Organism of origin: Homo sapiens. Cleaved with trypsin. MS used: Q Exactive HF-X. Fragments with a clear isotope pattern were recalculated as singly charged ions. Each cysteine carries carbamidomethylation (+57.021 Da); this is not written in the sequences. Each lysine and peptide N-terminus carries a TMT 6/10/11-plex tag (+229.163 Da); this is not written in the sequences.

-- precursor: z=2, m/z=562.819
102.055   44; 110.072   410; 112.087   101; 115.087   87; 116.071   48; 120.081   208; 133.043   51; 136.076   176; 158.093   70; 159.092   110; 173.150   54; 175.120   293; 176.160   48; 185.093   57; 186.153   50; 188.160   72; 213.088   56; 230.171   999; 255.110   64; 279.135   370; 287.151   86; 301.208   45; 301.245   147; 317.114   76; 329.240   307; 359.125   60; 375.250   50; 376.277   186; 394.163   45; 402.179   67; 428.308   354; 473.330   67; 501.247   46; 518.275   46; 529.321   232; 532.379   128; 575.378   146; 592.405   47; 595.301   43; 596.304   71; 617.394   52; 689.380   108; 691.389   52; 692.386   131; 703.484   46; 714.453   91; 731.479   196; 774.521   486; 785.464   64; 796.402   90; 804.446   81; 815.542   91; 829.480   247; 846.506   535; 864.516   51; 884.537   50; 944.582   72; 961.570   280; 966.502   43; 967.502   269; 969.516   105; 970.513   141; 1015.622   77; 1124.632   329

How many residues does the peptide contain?
Length: 7 residues.

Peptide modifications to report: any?
Nope.

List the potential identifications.
VVFRDPY (90%)

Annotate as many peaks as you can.
* 279.135 = y2 +PY
* 394.163 = y3 +D
* 796.402 = y6 +VFR
* 329.240 = b1 +V
* 428.308 = b2 +V
* 575.378 = b3 +F
* 731.479 = b4 +R
* 846.506 = b5 +D
* 714.453 = b4-NH3
* 829.480 = b5-NH3
* 301.245 = a1
* 703.484 = a4
* 1124.632 = precursor
* 518.275 = internal VFRD
* 112.087 = imm. R-NH3
* 120.081 = imm. F
* 136.076 = imm. Y
* 230.171 = whole tag